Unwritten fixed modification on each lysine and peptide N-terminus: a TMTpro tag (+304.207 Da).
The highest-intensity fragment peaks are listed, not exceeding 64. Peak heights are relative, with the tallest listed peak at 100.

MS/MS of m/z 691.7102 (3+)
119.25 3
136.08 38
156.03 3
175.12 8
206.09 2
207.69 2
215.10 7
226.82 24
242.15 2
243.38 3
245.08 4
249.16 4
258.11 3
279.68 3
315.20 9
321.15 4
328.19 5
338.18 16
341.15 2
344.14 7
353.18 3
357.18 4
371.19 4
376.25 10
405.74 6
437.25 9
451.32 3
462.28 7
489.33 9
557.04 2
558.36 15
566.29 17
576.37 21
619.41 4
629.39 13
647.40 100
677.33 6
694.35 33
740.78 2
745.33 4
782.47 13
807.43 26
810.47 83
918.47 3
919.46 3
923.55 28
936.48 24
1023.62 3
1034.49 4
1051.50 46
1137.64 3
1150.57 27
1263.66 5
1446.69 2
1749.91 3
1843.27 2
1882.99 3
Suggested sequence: ALSAYLVDEIQEVYR
ID confidence: secure, 99%
PTMs: only the fixed ones
Monoisotopic mass: 2072.1115 Da
Precursor error: -1.3 ppm
Cleavages seen: 14 of 14
Protein's organism: Bdellovibrio bacteriovorus
Order not fixed by the main ion series: none
Fragment matches:
119.25 3 ?
136.08 38 imm(Y)
156.03 3 ?
175.12 8 y1
206.09 2 ?
207.69 2 ?
215.10 7 int VD
226.82 24 ?
242.15 2 int IQ
243.38 3 ?
245.08 4 int DE
249.16 4 ?
258.11 3 int QE
279.68 3 ?
315.20 9 ?
321.15 4 y2-NH3
328.19 5 int LVD
338.18 16 y2
341.15 2 ?
344.14 7 int VDE
353.18 3 int EIQ-H2O
357.18 4 int QEV
371.19 4 int EIQ
376.25 10 b1
405.74 6 ?
437.25 9 y3
451.32 3 ?
462.28 7 ?
489.33 9 b2
557.04 2 ?
558.36 15 b3-H2O
566.29 17 y4
576.37 21 b3
619.41 4 a4
629.39 13 b4-H2O
647.40 100 b4
677.33 6 y5-NH3
694.35 33 y5
740.78 2 ?
745.33 4 ?
782.47 13 a5
807.43 26 y6
810.47 83 b5
918.47 3 y7-H2O
919.46 3 ?
923.55 28 b6
936.48 24 y7
1023.62 3 ?
1034.49 4 ?
1051.50 46 y8
1137.64 3 b8
1150.57 27 y9
1263.66 5 y10
1446.69 2 ?
1749.91 3 ?
1843.27 2 ?
1882.99 3 ?

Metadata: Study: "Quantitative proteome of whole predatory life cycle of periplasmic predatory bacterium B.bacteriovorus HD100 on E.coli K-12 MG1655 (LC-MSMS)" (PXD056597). Species of origin: Bdellovibrio bacteriovorus HD100. Sample details: strain: HD100 and K-12 MG1655; material: cell pellet; genotype: wild type; medium: Ca/HEPES buffer. The protease used was trypsin. The experiment used Orbitrap Fusion Lumos as its mass spectrometer.